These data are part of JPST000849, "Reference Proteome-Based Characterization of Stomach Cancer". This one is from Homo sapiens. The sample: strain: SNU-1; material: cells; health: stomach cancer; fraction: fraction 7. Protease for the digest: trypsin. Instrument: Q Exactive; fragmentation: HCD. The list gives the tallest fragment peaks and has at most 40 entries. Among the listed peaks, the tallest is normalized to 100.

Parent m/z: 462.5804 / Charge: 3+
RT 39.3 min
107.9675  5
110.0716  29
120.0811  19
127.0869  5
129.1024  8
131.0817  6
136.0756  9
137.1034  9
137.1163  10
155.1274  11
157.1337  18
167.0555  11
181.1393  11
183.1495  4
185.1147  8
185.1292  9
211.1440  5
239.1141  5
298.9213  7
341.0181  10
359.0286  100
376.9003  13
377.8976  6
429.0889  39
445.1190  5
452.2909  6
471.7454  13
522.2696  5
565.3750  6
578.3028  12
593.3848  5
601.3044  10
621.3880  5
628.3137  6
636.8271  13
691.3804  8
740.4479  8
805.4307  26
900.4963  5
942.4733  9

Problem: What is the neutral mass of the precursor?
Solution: Take the m/z, subtract 1.00728, multiply what remains by 3, and you get 1384.719 Da.

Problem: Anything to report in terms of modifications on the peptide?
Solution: Yes. What should be reported: a heavy SILAC label on R12.

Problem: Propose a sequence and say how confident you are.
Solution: IASATHNIYAYR[+6.0201] (99%)

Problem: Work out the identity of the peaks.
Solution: {"110.0716": "immonium H", "136.0756": "immonium Y", "157.1337": "a2", "181.1393": "y1", "185.1292": "b2", "471.7454": "y7^2", "522.2696": "y8^2", "578.3028": "y4", "601.3044": "y10^2", "628.3137": "y11-17^2", "636.8271": "y11^2", "691.3804": "y5", "805.4307": "y6", "942.4733": "y7"}

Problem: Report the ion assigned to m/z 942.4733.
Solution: m/z 942.4733 represents y7, namely the last 7 residues (HNIYAYR), charge 1+.

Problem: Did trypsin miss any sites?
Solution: Count: 0.

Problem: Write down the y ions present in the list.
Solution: y1, y4, y5, y6, y7, y8, y10 and y11.